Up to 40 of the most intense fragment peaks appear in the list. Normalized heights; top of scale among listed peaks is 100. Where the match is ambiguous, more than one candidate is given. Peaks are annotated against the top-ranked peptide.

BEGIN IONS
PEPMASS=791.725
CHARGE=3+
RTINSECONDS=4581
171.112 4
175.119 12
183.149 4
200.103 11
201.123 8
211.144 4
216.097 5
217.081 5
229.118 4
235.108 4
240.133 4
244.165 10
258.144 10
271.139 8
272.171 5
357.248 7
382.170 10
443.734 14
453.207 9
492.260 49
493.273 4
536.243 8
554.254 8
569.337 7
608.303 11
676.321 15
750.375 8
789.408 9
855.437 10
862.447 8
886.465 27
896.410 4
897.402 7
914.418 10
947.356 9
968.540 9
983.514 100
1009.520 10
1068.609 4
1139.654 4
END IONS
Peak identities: 676.32: y7, 789.41: y8, 886.47: y9, 443.73: y9++, 983.51: y10, 492.26: y10++, 200.10: b2, 271.14: b3, 914.42: b9, 382.17: b4-NH3, 453.21: b5-NH3, 554.25: b6-NH3, 896.41: b9-H2O, 171.11: int(LG), 183.15: int(LP-CO), 201.12: int(LD-CO), 211.14: int(LP), 217.08: int(DT), 229.12: int(LD), 493.27: int(PPLGQ), 608.30: int(PPLGQD)
Proposed sequence: QAAQATLDDFDTLPPLGQDAASK
Probability correct: 0.90
Formula: C102H161N27O38 | Bond coverage: 7 of 22 | From protein: Talin-1 (TLN1, Q9Y490) | Protein positions: 507-529 | Residues the ladder does not order: Q1-A2, Q4-D9, F10-L13, G17-K23

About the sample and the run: The sample derives from Homo sapiens. Dissociation method: HCD.